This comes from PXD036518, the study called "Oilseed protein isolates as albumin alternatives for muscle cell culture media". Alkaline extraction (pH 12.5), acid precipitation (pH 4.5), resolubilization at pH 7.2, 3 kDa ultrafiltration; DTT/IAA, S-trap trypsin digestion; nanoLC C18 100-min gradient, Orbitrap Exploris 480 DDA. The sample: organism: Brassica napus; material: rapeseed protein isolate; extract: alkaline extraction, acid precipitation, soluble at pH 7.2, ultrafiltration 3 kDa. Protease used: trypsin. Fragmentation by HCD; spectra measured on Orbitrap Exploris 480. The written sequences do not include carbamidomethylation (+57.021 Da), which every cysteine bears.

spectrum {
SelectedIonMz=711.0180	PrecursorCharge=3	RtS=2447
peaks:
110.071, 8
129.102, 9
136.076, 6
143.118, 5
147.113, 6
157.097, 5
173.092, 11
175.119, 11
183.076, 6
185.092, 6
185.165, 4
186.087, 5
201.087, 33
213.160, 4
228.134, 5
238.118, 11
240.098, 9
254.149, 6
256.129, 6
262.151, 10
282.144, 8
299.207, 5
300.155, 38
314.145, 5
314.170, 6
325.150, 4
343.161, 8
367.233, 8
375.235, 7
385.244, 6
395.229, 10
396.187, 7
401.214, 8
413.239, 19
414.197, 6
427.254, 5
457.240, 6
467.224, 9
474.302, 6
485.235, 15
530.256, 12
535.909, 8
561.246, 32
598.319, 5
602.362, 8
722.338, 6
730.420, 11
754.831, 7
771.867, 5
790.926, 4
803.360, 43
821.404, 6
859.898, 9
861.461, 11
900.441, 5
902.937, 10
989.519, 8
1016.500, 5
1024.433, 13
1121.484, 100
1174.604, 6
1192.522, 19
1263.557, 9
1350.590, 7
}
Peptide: EAVILPSASAAPP[+15.9949]HEDEPER
Probability: 40%
Could also be: EAVILPSASAAPPH[+15.9949]EDEPER [35%]; something unlisted [25%]
The peaks do not settle the modification site.
Measured neutral mass: 2130.032 Da
Explained peaks under the best match: H immonium (110.071) | int PS-CO (157.097) | a2 (173.092) | y1 (175.119) | b2-H2O (183.076) | int PS (185.092) | int VI-CO (185.165) | b2 (201.087) | int VI (213.160) | int PSA-H2O (238.118) | int PSA (256.129) | b3-H2O (282.144) | b3 (300.155) | int PSAS (343.161) | a4 (385.244) | b4-H2O (395.229) | y3 (401.214) | b4 (413.239) | int PSASA (414.197) | int PSASAA (485.235) | y4 (530.256) | y9++ (561.246) | y14++ (754.831) | y15++ (803.360) | y16++ (859.898) | y8 (1024.433) | y9 (1121.484) | y10 (1192.522) | y11 (1263.557) | y12 (1350.590)